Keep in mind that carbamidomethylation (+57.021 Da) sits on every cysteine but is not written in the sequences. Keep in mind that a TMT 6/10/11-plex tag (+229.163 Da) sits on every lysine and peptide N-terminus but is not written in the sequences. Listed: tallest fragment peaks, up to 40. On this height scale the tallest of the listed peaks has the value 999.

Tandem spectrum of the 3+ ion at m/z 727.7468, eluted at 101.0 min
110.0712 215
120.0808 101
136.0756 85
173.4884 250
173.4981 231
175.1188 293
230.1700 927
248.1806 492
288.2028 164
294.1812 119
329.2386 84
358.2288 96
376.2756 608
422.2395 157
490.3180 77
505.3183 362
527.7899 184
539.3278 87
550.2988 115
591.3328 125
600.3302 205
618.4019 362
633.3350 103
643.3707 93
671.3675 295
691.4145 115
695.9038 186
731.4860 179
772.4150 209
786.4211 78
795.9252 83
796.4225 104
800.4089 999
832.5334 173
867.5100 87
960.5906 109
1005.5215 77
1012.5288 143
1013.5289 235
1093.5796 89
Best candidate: QGANAEPPVQQTLLEK
Assignment confidence: 99%
Mods: only the fixed ones
Monoisotopic mass: 2180.2207 Da
Precursor error: -1.0 ppm
Cleavages seen: 11 of 15
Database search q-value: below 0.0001
Observed mass: 2180.219 Da
Order taken from the database: G2-N4, P7-V9
Fragment matches:
intact tag 230.17
internal PPV 294.18
b1 358.23
y1 376.28
internal PPVQ 422.24
y2 505.32
internal PPVQQ 550.30
b4 600.33
y3 618.40
a5 643.37
b5 671.37
y10++ 691.41
y4 731.49
a6 772.42
b6 800.41
y5 832.53
y6 960.59
b9 1093.58

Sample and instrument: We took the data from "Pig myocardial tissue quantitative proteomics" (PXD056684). The biological source of the sample is Sus scrofa domesticus. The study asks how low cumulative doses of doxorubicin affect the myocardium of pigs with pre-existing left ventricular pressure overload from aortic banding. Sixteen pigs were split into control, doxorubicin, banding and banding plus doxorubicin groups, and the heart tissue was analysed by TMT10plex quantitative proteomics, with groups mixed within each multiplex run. Experimental condition: strain: Large White; material: myocardial tissue. The enzyme used for digestion was trypsin. Note that the data were acquired on Orbitrap Fusion with HCD fragmentation.